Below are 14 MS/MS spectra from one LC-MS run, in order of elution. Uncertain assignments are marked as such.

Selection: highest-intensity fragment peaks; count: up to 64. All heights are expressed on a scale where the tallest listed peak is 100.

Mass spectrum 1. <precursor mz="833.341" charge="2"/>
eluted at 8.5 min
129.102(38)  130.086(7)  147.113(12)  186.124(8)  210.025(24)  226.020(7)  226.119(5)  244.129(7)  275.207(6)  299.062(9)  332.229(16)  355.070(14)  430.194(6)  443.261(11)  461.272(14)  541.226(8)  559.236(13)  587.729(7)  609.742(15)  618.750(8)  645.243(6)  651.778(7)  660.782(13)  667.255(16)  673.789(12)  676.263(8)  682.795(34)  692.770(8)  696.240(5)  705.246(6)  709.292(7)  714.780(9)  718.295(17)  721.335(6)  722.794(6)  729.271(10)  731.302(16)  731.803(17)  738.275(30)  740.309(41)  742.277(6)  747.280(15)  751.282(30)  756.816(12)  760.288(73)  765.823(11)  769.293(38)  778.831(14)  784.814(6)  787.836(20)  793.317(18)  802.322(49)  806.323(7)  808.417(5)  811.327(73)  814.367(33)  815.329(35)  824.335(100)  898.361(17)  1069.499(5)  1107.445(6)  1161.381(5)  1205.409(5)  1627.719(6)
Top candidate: ADDKETC[Carbamidomethyl]FAEEGKK plus a calcium ion in place of two protons (+37.947 Da), site not determined
Confidence in the match: fairly confident
Observed mass: 1664.667 Da
Fragment annotation:
| m/z | ion |
|---|---|
| 129.102 | y1-18 |
| 130.086 | y1-17 |
| 147.113 | y1 |
| 186.124 | GK internal |
| 244.129 | DK internal |
| 275.207 | y2 |
| 332.229 | y3 |
| 430.194 | b4 |
| 443.261 | y4-18 |
| 461.272 | y4 |
| 609.742 | y10-18^2+ |
| 618.750 | y10^2+ |
| 673.789 | y11-18^2+ |
| 682.795 | y11^2+ |
| 696.240 | b12^2+ |
| 731.302 | y12-18^2+ |
| 731.803 | y12-17^2+ |
| 740.309 | y12^2+ |
| 751.282 | b13-18^2+ |
| 760.288 | b13^2+ |
| 808.417 | y7 |
| 824.335 | p-18^2+ |
| 1069.499 | y9 |
| 1205.409 | b10 |

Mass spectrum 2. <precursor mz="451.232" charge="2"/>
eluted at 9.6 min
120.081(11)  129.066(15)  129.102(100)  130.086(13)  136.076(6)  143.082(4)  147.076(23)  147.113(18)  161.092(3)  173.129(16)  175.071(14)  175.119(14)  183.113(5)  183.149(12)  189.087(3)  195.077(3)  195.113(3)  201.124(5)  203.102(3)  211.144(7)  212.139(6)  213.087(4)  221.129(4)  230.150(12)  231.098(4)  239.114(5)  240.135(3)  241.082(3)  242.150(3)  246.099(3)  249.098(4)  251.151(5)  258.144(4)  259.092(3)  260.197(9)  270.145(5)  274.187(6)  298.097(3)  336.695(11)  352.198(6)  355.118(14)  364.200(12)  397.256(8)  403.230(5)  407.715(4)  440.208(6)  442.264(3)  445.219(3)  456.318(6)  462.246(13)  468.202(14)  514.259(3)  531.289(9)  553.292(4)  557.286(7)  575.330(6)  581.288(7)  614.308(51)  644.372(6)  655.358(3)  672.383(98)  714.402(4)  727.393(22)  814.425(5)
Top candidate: SSLGC[Carbamidomethyl]HLK
Confidence in the match: confident
Theoretical neutral mass: 900.4487 Da; Share of listed intensity explained: 47%; Observed mass: 900.449 Da
Fragment annotation:
| m/z | ion |
|---|---|
| 129.102 | y1-18 |
| 130.086 | y1-17 |
| 147.076 | a2 |
| 147.113 | y1 |
| 175.071 | b2 |
| 240.135 | SLG-18 internal |
| 258.144 | SLG internal |
| 260.197 | y2 |
| 270.145 | b3-18 |
| 355.118 | GC[Carbamidomethyl]H internal |
| 364.200 | y6^2+ |
| 397.256 | y3 |
| 407.715 | y7^2+ |
| 468.202 | LGC[Carbamidomethyl]H internal |
| 557.286 | y4 |
| 614.308 | y5 |
| 727.393 | y6 |
| 814.425 | y7 |

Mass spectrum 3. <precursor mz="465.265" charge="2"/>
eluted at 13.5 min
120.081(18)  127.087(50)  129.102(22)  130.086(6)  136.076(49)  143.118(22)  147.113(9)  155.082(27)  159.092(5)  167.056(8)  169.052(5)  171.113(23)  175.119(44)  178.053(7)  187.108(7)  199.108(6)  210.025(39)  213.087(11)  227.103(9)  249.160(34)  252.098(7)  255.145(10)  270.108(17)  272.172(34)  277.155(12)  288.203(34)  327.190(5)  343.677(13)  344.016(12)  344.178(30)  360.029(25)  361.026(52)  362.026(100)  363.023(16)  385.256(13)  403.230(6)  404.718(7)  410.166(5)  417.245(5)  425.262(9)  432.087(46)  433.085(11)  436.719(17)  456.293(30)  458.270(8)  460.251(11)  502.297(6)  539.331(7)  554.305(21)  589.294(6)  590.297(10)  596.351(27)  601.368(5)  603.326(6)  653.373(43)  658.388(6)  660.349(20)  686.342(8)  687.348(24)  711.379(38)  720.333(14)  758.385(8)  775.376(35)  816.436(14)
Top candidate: LYVHIER
Confidence in the match: leaning
Observed mass: 928.515 Da
Fragment annotation:
| m/z | ion |
|---|---|
| 136.076 | immonium Y |
| 175.119 | y1 |
| 249.160 | a2 |
| 277.155 | b2 |
| 327.190 | y5^2+ |
| 417.245 | y3 |
| 554.305 | y4 |
| 653.373 | y5 |
| 816.436 | y6 |

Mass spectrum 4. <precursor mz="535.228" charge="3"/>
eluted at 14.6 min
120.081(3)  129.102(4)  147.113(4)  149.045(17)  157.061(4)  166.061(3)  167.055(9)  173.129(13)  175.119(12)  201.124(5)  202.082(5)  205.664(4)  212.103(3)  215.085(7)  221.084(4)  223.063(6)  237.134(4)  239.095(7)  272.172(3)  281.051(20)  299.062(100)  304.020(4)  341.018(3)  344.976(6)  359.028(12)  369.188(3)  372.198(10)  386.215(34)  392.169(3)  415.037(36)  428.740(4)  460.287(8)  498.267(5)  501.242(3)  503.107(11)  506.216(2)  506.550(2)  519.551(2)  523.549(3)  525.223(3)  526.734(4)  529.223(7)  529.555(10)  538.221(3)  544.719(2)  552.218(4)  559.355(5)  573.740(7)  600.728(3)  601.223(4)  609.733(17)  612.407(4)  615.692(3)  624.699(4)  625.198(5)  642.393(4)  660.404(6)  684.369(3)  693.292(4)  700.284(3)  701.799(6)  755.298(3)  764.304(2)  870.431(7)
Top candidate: SNSQVASVYEDPNR with a calcium ion in place of two protons (+37.947 Da) (unlocalised)
Confidence in the match: doubtful
Observed mass: 1602.662 Da
Fragment annotation:
| m/z | ion |
|---|---|
| 175.119 | y1 |
| 202.082 | b2 |
| 369.188 | y3-17 |
| 386.215 | y3 |
| 501.242 | y4 |
| 506.216 | y13^3+ |
| 506.550 | y13^3+ 13C |
| 529.223 | p-18^3+ |
| 529.555 | p-17^3+ |
| 544.719 | y9^2+ |
| 693.292 | y12-17^2+ |
| 701.799 | y12^2+ |

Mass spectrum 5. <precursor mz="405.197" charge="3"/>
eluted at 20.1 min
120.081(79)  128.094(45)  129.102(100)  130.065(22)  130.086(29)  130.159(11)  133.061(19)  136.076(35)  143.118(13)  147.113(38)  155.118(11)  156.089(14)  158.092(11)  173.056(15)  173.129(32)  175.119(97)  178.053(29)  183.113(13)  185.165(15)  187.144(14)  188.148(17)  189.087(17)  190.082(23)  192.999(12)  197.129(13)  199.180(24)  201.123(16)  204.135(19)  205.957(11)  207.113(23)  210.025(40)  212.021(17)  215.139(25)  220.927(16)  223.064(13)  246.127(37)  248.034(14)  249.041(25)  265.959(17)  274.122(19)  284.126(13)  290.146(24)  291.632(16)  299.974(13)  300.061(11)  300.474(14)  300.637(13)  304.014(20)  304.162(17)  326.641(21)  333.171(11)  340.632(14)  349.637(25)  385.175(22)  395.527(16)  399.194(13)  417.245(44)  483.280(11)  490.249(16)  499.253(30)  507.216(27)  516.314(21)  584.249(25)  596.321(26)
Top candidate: SESLKDVLER plus a calcium ion in place of two protons (+37.947 Da), site not determined
Confidence in the match: fairly confident
Observed mass: 1212.569 Da
Fragment annotation:
| m/z | ion |
|---|---|
| 158.092 | y1-17 |
| 175.119 | y1 |
| 189.087 | a2 |
| 304.162 | y2 |
| 333.171 | y8^3+ |
| 340.632 | b6-18^2+ |
| 349.637 | b6^2+ |
| 399.194 | y6^2+ |
| 417.245 | y3 |
| 490.249 | y8-18^2+ |
| 499.253 | y8^2+ |
| 516.314 | y4 |

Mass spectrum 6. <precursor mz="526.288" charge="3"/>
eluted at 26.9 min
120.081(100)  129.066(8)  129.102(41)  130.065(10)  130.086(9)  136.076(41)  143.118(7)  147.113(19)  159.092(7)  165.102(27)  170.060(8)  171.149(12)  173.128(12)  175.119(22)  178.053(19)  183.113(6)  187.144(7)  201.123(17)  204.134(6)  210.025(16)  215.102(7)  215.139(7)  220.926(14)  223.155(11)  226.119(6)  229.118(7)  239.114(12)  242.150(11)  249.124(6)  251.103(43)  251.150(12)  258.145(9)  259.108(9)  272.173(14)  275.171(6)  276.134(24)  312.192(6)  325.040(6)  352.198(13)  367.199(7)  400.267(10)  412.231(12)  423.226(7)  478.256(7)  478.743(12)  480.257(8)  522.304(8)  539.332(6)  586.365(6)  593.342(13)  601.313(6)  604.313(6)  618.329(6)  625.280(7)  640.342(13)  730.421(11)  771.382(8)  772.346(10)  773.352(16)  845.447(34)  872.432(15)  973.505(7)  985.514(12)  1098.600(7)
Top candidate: M[Oxidation]EIRVVTLGLDGAGK picked at isotope +2
Confidence in the match: doubtful
Observed mass: 1575.842 Da (M+2 peak)
Fragment annotation:
| m/z | ion |
|---|---|
| 129.102 | y1-18 |
| 130.086 | y1-17 |
| 147.113 | y1 |
| 204.134 | y2 |
| 258.145 | y3-17 |
| 275.171 | y3 |
| 423.226 | b7^2+ |
| 593.342 | y12^2+ |
| 730.421 | y8 |
| 845.447 | b7 |

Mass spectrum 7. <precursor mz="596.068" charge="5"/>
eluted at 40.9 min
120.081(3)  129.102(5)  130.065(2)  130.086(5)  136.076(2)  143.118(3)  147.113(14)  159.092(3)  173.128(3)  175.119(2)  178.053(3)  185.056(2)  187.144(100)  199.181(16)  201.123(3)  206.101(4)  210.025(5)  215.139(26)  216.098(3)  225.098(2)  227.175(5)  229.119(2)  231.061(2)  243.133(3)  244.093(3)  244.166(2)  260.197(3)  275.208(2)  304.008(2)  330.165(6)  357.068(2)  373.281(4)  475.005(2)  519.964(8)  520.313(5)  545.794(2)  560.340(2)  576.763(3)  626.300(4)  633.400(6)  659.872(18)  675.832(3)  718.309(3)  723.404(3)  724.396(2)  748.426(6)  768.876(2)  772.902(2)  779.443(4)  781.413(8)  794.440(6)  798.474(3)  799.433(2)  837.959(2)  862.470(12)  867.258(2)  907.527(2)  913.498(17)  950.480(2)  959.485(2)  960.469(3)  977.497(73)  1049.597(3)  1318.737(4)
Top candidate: ELSSFIDKGQELC[Carbamidomethyl]ADYSEN[Deamidated]TFTEYK picked at isotope +1
Confidence in the match: doubtful
Could also be: ELSSFIDKGQ[Deamidated]ELC[Carbamidomethyl]ADYSENTFTEYK picked at isotope +1 (doubtful)
Observed mass: 2975.304 Da (M+1 peak)
Fragment annotation for the first candidate:
| m/z | ion |
|---|---|
| 120.081 | immonium F |
| 129.102 | y1-18 |
| 130.086 | y1-17 |
| 136.076 | immonium Y |
| 147.113 | y1 |
| 215.139 | a2 |
| 243.133 | b2 |
| 330.165 | b3 |
| 959.485 | b9-18 |
| 960.469 | b9-17 |
| 977.497 | b9 |

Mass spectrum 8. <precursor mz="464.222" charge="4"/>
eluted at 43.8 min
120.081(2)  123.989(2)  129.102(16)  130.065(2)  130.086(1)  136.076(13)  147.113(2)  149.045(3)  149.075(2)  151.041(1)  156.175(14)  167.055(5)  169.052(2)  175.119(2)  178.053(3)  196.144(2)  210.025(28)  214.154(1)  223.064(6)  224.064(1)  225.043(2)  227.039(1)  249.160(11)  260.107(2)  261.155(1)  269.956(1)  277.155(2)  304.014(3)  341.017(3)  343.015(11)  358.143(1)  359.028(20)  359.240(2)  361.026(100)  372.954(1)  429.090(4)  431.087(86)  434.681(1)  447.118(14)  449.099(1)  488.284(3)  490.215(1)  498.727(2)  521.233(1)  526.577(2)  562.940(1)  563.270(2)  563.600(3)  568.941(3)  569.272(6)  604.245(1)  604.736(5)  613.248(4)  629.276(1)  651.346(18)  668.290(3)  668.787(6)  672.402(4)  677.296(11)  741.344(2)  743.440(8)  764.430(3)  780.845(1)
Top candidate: MQLKPMEINPEMLNK, carrying a calcium ion in place of two protons (+37.947 Da) at an undetermined site
Confidence in the match: tentative
Observed mass: 1852.859 Da
Fragment annotation:
| m/z | ion |
|---|---|
| 129.102 | y1-18 |
| 130.086 | y1-17 |
| 147.113 | y1 |
| 260.107 | b2 |
| 261.155 | y2 |
| 490.215 | y8-17^2+ |
| 498.727 | y8^2+ |
| 668.290 | y11-18^2+ |
| 668.787 | y11-17^2+ |
| 677.296 | y11^2+ |
| 741.344 | y12^2+ |

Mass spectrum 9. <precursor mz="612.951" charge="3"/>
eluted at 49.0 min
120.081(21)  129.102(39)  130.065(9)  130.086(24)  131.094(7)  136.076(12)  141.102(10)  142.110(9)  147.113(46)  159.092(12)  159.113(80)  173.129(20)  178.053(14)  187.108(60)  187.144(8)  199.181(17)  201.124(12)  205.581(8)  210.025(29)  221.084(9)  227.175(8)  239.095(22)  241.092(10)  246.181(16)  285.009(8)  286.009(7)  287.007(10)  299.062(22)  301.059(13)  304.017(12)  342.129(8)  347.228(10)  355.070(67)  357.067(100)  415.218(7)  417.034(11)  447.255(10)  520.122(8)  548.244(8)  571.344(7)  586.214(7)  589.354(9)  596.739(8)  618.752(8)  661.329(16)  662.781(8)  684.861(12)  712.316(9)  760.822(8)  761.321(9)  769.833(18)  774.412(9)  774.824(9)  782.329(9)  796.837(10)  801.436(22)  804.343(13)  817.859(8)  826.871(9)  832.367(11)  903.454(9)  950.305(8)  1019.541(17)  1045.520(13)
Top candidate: VSLDVNHFAPDELTVK plus an iron(III) ion in place of three protons (+52.911 Da), site not determined
Confidence in the match: tentative
Observed mass: 1835.831 Da
Fragment annotation:
| m/z | ion |
|---|---|
| 120.081 | immonium F |
| 129.102 | y1-18 |
| 130.086 | y1-17 |
| 147.113 | y1 |
| 159.113 | a2 |
| 187.108 | b2 |
| 246.181 | y2 |
| 342.129 | PDE internal |
| 347.228 | y3 |
| 571.344 | y5-18 |
| 589.354 | y5 |
| 760.822 | y13-17^2+ |
| 761.321 | y13-17^2+ 13C |
| 801.436 | y7 |
| 1019.541 | y9 |

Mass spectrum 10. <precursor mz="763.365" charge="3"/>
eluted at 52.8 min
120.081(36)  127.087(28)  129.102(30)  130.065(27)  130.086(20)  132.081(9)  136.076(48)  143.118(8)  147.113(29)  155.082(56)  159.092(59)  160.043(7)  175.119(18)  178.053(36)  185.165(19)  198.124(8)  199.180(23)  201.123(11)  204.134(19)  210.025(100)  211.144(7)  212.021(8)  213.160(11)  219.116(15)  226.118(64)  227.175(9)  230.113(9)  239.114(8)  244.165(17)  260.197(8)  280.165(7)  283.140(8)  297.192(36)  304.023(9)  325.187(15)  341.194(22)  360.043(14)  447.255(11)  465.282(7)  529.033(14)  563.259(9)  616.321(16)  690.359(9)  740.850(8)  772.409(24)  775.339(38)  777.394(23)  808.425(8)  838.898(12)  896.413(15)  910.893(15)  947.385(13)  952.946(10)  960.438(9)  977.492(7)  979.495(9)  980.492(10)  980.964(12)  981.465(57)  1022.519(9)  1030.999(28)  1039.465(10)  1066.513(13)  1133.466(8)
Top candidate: KQVRGPASNYLDQM[Oxidation]EEYDK picked at isotope +1
Confidence in the match: doubtful
Could also be: GPGPGGGVSGGKAEAEAASEVWC[Carbamidomethyl]R picked at isotope +2 (doubtful)
The evidence is split between these peptides.
Observed mass: 2287.073 Da (M+1 peak)
Fragment annotation for the first candidate:
| m/z | ion |
|---|---|
| 120.081 | b2-18^2+ |
| 129.102 | y1-18 |
| 130.086 | y1-17 |
| 136.076 | immonium Y |
| 147.113 | y1 |
| 325.187 | b6-17^2+ |

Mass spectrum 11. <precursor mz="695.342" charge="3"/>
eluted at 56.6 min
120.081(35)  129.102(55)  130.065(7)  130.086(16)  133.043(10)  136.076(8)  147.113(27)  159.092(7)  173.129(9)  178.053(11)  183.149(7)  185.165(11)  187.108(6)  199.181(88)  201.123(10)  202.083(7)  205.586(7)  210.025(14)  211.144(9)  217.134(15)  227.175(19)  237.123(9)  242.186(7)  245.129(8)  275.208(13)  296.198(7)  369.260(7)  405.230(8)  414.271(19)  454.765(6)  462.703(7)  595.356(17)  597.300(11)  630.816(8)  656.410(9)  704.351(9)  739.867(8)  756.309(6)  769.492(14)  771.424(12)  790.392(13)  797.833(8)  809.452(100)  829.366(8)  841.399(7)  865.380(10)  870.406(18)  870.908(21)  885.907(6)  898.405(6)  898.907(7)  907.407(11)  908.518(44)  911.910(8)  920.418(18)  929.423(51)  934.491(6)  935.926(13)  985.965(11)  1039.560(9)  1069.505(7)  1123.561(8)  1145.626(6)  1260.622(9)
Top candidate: LISLTDENALSGNEELTVK, carrying a calcium ion in place of two protons (+37.947 Da) at an undetermined site
Confidence in the match: tentative
Observed mass: 2083.004 Da
Fragment annotation:
| m/z | ion |
|---|---|
| 129.102 | y1-18 |
| 130.086 | y1-17 |
| 147.113 | y1 |
| 199.181 | a2 |
| 227.175 | b2 |
| 296.198 | b3-18 |
| 829.366 | y15^2+ |
| 885.907 | y16^2+ |
| 920.418 | y17-18^2+ |
| 929.423 | y17^2+ |
| 985.965 | y18^2+ |

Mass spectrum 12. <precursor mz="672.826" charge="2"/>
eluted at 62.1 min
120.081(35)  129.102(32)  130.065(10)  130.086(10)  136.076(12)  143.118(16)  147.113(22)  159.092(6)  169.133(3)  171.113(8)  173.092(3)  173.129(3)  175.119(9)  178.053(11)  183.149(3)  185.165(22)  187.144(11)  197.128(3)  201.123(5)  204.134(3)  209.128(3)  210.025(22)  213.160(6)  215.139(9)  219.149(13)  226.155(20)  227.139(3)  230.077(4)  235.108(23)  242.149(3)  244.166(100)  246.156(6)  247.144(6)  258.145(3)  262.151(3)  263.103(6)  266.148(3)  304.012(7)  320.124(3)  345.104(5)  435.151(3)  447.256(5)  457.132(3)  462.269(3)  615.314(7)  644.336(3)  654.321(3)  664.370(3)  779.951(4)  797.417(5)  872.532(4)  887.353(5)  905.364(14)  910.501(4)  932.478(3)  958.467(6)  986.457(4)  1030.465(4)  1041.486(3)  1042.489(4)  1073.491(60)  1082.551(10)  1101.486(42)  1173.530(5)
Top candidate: unknown
Observed mass: 1343.637 Da

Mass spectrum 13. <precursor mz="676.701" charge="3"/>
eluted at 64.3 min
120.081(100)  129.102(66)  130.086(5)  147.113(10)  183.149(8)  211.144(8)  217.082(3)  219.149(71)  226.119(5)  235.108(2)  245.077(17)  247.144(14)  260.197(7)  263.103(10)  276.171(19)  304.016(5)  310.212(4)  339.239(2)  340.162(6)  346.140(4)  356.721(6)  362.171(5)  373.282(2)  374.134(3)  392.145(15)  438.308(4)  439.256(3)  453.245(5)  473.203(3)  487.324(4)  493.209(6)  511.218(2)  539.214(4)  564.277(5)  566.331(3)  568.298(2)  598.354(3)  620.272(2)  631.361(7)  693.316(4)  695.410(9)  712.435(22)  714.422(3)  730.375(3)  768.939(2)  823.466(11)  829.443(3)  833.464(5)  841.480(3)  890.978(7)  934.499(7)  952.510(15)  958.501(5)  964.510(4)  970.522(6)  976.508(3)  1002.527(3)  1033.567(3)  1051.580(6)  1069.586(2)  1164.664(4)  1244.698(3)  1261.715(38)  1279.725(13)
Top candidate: unknown
Observed mass: 2027.081 Da

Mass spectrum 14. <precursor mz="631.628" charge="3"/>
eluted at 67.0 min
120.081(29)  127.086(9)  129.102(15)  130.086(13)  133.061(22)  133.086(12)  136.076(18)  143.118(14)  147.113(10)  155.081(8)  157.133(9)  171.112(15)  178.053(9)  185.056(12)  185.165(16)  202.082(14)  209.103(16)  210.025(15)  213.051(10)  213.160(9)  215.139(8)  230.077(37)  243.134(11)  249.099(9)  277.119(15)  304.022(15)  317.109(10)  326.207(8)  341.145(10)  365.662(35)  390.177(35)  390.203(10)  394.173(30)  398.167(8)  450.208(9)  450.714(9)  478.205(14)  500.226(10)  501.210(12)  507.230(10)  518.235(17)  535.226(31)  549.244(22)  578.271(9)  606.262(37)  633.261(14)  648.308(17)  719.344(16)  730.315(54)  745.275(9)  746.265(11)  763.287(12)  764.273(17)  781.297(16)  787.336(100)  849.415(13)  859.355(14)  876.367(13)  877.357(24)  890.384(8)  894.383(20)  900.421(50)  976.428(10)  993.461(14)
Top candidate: DNSSTFELVLGPDQHAY
Confidence in the match: confident
Theoretical neutral mass: 1891.8588 Da; Share of listed intensity explained: 70%; Observed mass: 1891.862 Da
Fragment annotation:
| m/z | ion |
|---|---|
| 120.081 | immonium F |
| 127.086 | GP-28 internal |
| 136.076 | immonium Y |
| 143.118 | LG-28 internal |
| 155.081 | GP internal |
| 171.112 | LG internal |
| 185.165 | LV-28 internal |
| 202.082 | a2 |
| 209.103 | HA internal |
| 213.051 | b2-17 |
| 213.160 | LV internal |
| 215.139 | EL-28 internal |
| 230.077 | b2 |
| 243.134 | EL internal |
| 277.119 | FE internal |
| 317.109 | b3 |
| 341.145 | PDQ internal |
| 365.662 | y6^2+ |
| 390.177 | y3 |
| 390.203 | FEL internal |
| 394.173 | y7^2+ |
| 398.167 | GPDQ internal |
| 450.714 | y8^2+ |
| 478.205 | PDQH internal |
| 500.226 | y4-18 |
| 501.210 | y4-17 |
| 518.235 | y4 |
| 549.244 | PDQHA internal |
| 633.261 | y5 |
| 730.315 | y6 |
| 763.287 | b7-18 |
| 764.273 | b7-17 |
| 781.297 | b7 |
| 787.336 | y7 |
| 876.367 | b8-18 |
| 877.357 | b8-17 |
| 894.383 | b8 |
| 900.421 | y8 |
| 976.428 | b9-17 |
| 993.461 | b9 |

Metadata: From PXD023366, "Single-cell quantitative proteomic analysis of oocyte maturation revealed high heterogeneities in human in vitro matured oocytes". Sample organism: Homo sapiens. Sample details: material: oocyte (single cell); time: metaphase II; treatment: in vitro maturation. Digestion: trypsin. Note that the data were acquired on Q Exactive HF with HCD fragmentation.